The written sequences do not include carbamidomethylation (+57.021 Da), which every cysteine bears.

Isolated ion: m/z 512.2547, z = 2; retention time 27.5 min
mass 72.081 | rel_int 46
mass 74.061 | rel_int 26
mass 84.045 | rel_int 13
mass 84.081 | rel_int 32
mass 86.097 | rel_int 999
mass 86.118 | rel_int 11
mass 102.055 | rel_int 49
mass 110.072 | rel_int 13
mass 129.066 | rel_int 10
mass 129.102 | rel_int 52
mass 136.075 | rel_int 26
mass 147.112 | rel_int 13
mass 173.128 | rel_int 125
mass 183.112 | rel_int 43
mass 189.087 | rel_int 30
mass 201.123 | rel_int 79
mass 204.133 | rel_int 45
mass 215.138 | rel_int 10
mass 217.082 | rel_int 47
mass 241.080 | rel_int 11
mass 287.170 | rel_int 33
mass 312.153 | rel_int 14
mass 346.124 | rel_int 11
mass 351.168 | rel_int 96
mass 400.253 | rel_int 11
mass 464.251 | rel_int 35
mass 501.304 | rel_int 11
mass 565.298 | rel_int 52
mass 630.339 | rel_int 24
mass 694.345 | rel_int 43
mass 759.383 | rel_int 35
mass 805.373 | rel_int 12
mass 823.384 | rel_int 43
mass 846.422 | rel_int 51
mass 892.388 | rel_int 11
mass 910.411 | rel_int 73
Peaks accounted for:
| m/z | ion |
|---|---|
| 147.112 | y1+ +K |
| 204.133 | y2+ +G |
| 351.168 | y3+ +M[+15.9949] |
| 464.251 | y4+ +L |
| 565.298 | y5+ +T |
| 694.345 | y6+ +E |
| 823.384 | y7+ +E |
| 910.411 | y8+ +S |
| 201.123 | b2+ +IS |
| 129.102 | y1-H2O+ |
| 287.170 | y3-CH4SO+ |
| 400.253 | y4-CH4SO+ |
| 501.304 | y5-CH4SO+ |
| 630.339 | y6-CH4SO+ |
| 759.383 | y7-CH4SO+ |
| 805.373 | y7-H2O+ |
| 846.422 | y8-CH4SO+ |
| 183.112 | b2-H2O+ |
| 312.153 | b3-H2O+ |
| 173.128 | a2+ |
| 189.087 | int. SE-CO |
| 215.138 | int. TL |
| 217.082 | int. SE |
| 346.124 | int. SEE |
| 74.061 | T immonium |
| 84.045 | E-H2O immonium |
| 84.081 | K-NH3 immonium |
| 86.097 | L/I immonium |
| 102.055 | E immonium |
Putative peptide: ISEETLM[+15.9949]GK, 0.99
Modified residues: oxidation on M7
Chemical formula: C42H74N10O17S
Mass error: -0.6 ppm
Intensity explained: 94%
From protein: 60S acidic ribosomal protein P0 (PANT1444_LOCUS3952, A0A7S0E6J0)
Organism: Phaeocystis antarctica
Neutral mass: 1022.495 Da
Order not fixed by the main ion series: none

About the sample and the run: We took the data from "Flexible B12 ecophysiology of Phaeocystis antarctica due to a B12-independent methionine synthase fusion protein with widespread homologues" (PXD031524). Biological source: Phaeocystis antarctica. Enzyme: trypsin. Instrument used: Q Exactive.